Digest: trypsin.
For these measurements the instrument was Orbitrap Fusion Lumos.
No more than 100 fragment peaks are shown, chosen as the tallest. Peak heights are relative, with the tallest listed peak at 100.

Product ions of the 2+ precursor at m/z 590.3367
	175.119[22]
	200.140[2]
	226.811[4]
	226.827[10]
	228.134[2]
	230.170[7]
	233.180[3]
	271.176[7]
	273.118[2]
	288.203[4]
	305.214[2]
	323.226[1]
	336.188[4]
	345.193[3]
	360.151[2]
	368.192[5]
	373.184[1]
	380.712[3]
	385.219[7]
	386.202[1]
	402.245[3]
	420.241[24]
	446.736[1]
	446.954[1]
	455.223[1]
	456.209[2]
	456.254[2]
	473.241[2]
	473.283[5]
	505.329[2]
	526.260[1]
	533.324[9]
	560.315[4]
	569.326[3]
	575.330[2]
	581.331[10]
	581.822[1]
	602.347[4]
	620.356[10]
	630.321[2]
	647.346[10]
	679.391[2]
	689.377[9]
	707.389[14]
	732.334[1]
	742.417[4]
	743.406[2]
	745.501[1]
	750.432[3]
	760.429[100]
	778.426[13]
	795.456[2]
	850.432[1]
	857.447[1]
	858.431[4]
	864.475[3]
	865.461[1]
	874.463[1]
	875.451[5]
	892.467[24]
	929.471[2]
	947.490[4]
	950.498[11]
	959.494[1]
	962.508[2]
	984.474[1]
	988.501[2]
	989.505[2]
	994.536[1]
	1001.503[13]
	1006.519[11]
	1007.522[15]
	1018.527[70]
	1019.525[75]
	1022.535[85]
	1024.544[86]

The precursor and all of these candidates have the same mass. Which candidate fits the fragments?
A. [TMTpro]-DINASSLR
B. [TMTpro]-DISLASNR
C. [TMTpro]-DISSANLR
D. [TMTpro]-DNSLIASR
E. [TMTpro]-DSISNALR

Answer: C, [TMTpro]-DISSANLR. Matched b and y ions by option: 8 for A, 8 for B, 13 for C, 4 for D and 10 for E.

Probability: 0.99
Matched peaks:
760.429,y7
892.467,b6
420.241,b1
175.119,y1
707.389,b4
778.426,b5
620.356,b3
581.331,p-H2O^2
647.346,y6
689.377,b4-H2O
533.324,b2
385.219,y3-NH3
271.176,y2-NH3
473.283,y4
288.203,y2
560.315,y5
742.417,y7-H2O
602.347,b3-H2O
750.432,a5
402.245,y3
864.475,a6
360.151,SSAN internal
456.254,y4-NH3
305.214,whole tag
630.321,y6-NH3
505.329,a2
273.118,SAN internal
679.391,a4
743.406,y7-NH3
386.202,SANL internal
581.822,p-NH3^2
874.463,b6-H2O